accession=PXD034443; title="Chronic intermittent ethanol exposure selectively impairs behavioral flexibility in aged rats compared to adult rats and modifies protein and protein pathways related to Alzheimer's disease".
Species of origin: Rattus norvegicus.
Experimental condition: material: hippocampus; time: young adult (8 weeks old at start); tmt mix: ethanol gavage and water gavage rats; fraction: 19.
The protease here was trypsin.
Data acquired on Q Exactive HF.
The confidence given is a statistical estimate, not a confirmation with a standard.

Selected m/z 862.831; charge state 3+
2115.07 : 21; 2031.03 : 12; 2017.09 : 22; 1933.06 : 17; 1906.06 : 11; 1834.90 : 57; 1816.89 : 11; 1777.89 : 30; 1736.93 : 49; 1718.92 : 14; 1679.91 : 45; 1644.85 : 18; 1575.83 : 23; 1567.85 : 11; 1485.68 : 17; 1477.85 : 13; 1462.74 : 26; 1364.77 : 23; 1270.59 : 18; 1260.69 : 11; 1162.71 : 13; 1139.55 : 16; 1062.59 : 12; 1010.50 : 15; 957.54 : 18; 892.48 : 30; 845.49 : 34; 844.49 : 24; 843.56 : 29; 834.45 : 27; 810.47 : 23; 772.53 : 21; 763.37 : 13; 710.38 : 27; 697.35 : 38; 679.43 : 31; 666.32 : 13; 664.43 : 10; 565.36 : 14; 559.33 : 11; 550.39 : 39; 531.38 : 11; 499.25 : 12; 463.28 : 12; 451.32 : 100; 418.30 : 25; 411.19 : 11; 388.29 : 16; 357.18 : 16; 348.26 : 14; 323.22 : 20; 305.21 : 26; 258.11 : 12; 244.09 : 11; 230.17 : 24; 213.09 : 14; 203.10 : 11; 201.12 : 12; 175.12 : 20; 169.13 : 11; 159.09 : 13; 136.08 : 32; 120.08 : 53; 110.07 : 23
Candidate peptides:
1. [+304.2071]-LLLQAYQVTGPAESFVNK[+304.2071]: 0.90
Mods: a TMTpro tag on the N-terminus and a TMTpro tag on K18
Molecular formula: C107[13C]14H194N24[15N]4O33
Backbone bonds with an ion: 7 of 17
Order not fixed by the main ion series: L3-Q4, Y6-F15
Annotated peaks:
* 451.32 = y1
* 565.36 = y2
* 664.43 = y3
* 418.30 = b1
* 531.38 = b2
* 772.53 = b4
* 843.56 = b5
* 120.08 = Imm-F
* 136.08 = Imm-Y
* 305.21 = tag ion